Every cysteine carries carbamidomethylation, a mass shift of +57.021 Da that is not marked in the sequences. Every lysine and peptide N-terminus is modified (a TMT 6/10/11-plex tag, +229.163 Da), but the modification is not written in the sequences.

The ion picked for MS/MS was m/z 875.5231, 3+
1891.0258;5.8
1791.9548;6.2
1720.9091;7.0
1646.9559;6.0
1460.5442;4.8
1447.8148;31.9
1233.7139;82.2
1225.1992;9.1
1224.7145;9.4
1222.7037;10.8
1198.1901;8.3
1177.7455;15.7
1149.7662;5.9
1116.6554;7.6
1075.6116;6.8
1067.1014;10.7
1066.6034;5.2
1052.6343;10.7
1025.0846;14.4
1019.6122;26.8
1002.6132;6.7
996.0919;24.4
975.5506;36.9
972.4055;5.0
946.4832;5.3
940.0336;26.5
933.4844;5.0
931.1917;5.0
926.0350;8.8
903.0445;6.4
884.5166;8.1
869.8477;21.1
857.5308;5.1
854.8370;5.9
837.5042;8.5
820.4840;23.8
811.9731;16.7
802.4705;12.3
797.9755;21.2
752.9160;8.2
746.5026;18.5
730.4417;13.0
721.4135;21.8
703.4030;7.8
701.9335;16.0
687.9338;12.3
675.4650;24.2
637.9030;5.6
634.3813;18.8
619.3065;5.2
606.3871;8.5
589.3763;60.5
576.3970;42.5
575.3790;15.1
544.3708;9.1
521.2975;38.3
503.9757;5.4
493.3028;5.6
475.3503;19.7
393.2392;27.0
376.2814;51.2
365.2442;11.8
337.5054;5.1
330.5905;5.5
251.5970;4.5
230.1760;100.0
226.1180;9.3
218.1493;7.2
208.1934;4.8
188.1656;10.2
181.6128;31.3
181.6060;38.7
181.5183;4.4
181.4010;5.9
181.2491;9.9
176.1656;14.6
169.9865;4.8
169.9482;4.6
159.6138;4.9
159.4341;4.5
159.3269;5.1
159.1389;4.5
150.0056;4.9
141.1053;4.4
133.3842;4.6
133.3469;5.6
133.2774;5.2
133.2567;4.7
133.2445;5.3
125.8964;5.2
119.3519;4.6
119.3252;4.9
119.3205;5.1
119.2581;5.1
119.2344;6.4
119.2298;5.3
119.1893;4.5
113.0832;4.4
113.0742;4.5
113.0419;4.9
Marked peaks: 226.1180 is internal PQ | 365.2442 is a1 | 376.2814 is y1 | 393.2392 is b1 | 475.3503 is y2 | 493.3028 is a2 | 521.2975 is b2 | 544.3708 is internal SVK | 576.3970 is y3 | 589.3763 is b6(2+) | 606.3871 is a3 | 634.3813 is b3 | 637.9030 is b7(2+) | 675.4650 is y4 | 701.9335 is b8(2+) | 703.4030 is b4-18 | 721.4135 is b4 | 730.4417 is b9(2+) | 746.5026 is y5 | 802.4705 is b5-18 | 811.9731 is b10(2+) | 820.4840 is b5 | 857.5308 is y6-17 | 869.8477 is parent-17(3+) | 903.0445 is y12(2+) | 940.0336 is b12(2+) | 975.5506 is b13(2+) | 996.0919 is y14(2+) | 1002.6132 is y7 | 1025.0846 is b14(2+) | 1052.6343 is y15(2+) | 1066.6034 is b15-18(2+) | 1067.1014 is b15-17(2+) | 1075.6116 is b15(2+) | 1116.6554 is y16(2+) | 1177.7455 is b6 | 1222.7037 is y9 | 1447.8148 is y11
Potential peptides: {"YQISVKPQGYQQAVTVK": "99%"}
Precursor mass error: +6.4 ppm; Matched intensity: 52%; Backbone bonds with an ion: 15 of 16; Source protein: Outer membrane protein assembly factor BamC (bamC, P0A903); Taxon: Escherichia coli

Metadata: Origin (species): Escherichia coli. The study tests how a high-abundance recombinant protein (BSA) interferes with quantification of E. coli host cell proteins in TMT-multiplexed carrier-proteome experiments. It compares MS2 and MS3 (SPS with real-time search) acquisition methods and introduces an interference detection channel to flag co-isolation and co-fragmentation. Recorded for this sample: strain: DH5-alpha; material: cell lysate digest; medium: LB broth. The enzyme used for digestion was trypsin. Setup: Orbitrap Fusion, HCD.